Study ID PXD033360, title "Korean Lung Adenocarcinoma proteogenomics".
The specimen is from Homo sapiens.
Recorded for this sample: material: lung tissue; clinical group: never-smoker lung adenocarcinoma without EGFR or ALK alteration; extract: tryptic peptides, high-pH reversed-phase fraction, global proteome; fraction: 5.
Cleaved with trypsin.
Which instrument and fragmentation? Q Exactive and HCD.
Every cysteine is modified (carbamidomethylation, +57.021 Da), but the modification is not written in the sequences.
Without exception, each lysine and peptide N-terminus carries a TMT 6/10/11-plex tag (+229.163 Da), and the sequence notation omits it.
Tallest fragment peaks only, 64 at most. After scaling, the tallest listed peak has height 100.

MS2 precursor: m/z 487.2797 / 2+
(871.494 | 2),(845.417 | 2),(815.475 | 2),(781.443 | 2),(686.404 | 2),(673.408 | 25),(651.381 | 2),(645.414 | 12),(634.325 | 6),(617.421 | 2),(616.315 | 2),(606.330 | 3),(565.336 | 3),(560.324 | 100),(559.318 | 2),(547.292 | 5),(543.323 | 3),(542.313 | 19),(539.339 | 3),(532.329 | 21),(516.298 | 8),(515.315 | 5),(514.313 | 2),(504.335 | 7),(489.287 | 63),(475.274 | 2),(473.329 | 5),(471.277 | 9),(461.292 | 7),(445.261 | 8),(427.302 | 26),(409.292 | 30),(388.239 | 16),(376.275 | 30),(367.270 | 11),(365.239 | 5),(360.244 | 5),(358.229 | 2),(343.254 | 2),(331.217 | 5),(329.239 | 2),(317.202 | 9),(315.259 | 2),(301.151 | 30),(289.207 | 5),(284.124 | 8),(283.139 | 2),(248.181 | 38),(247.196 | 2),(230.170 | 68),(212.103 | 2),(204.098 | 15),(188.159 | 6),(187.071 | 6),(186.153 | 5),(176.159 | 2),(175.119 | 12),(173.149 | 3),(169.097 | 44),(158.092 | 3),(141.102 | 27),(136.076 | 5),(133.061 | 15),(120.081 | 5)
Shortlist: {"SATAIPAN": "confident"}
PTMs: only the fixed ones | Calculated monoisotopic mass: 972.5443 Da | Precursor error: +0.6 ppm | Matched intensity: 65% | Cleavages seen: 7 of 7 | Protein's organism: Homo sapiens | Precursor neutral mass: 972.545 Da | Residues whose order the peaks leave open: none
Assigned peaks: 560.324: b4, 230.170: cleaved tag, 489.287: b3, 169.097: int PA, 301.151: y3, 141.102: int PA-CO, 673.408: b5, 532.329: a4, 542.313: b4-H2O, 388.239: b2, 204.098: y2, 133.061: y1, 645.414: a5, 317.202: b1, 471.277: b3-H2O, 284.124: y3-NH3, 461.292: a3, 187.071: y2-NH3, 289.207: a1, 360.244: a2, 283.139: y3-H2O